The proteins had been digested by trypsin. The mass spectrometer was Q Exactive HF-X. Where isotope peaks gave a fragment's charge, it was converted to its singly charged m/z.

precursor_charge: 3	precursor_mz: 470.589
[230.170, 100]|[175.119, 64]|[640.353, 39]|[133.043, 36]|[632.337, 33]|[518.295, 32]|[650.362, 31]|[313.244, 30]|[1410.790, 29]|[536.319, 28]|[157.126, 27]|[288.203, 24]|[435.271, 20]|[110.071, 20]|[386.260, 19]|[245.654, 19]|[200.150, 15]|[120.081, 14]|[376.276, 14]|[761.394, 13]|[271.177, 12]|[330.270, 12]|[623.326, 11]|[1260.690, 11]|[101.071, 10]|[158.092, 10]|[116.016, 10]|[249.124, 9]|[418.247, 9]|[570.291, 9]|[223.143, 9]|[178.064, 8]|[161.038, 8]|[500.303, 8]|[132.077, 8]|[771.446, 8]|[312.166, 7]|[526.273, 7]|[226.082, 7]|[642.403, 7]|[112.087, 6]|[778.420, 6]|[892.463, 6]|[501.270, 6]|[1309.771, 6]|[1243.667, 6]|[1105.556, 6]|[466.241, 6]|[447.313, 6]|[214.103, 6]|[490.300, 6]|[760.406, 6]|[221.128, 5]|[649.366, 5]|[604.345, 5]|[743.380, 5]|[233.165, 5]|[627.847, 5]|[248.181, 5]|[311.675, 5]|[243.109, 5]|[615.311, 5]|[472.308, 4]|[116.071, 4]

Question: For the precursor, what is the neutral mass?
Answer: Result 1408.745 Da; calc: (m/z − 1.00728) × 3.

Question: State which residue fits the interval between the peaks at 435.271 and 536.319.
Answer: They sit 101.048 apart, and that matches threonine (T) (residue mass 101.048).

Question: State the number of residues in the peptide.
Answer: The peptide is 9 residues long.

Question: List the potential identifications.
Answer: C[+57.0215]K[+229.1629]NQNTFLR
Certainty: high, 99%

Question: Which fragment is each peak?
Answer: 230.17: cleaved tag, 175.12: y1, 133.04: a1, 632.34: b3, 518.30: b2, 650.36: y5, 536.32: y4, 288.20: y2, 435.27: y3, 120.08: imm. F, 761.39: y6-NH3, 271.18: y2-NH3, 101.07: imm. Q, 158.09: y1-NH3, 249.12: internal TF, 418.25: y3-NH3, 112.09: imm. R-NH3, 778.42: y6, 892.46: y7, 501.27: b2-NH3, 490.30: a2, 221.13: internal TF-CO, 604.35: a3, 243.11: internal NQ, 615.31: b3-NH3, 472.31: internal K[+229.1629]N

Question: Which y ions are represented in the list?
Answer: y1, y2, y3, y4, y5, y6 and y7.

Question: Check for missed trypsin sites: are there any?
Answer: After K2; 1 in total.

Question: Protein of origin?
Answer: Eosinophil cationic protein (RNASE3, P12724), residues 64 to 72.